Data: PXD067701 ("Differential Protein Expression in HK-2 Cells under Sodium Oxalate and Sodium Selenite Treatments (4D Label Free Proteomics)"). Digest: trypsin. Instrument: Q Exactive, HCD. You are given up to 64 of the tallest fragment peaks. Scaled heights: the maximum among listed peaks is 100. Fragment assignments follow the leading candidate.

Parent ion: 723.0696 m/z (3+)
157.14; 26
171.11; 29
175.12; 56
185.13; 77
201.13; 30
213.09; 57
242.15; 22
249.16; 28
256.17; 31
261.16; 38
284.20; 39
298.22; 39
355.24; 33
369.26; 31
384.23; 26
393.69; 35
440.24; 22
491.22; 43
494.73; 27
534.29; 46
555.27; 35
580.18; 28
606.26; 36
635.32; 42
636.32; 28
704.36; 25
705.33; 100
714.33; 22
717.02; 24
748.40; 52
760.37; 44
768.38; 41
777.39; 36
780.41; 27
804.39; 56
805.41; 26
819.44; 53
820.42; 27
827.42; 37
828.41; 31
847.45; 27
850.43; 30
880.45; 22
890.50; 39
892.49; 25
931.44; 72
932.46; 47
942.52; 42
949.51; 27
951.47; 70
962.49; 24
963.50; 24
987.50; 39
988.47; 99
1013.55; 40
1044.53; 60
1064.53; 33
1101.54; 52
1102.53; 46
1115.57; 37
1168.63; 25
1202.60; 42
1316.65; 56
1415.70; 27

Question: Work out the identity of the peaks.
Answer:
175.12,y1
440.24,y4
555.27,y5
768.38,y7
931.44,y8
1044.53,y9
1115.57,y10
1202.60,y11
1316.65,y12
1415.70,y13
850.43,y17 2+
185.13,b2
298.22,b3
369.26,b4
636.32,y6-H2O
777.39,y15-H2O 2+
157.14,a2
242.15,int AVA
256.17,int ALA
284.20,int LAV

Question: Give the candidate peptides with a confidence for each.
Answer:
1. LALAVAGGVVNSALYNVDAGHR, probability 0.99

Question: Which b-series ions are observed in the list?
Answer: b2, b3 and b4.

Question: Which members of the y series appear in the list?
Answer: y1, y4, y5, y7, y8, y9, y10, y11, y12, y13 and y17.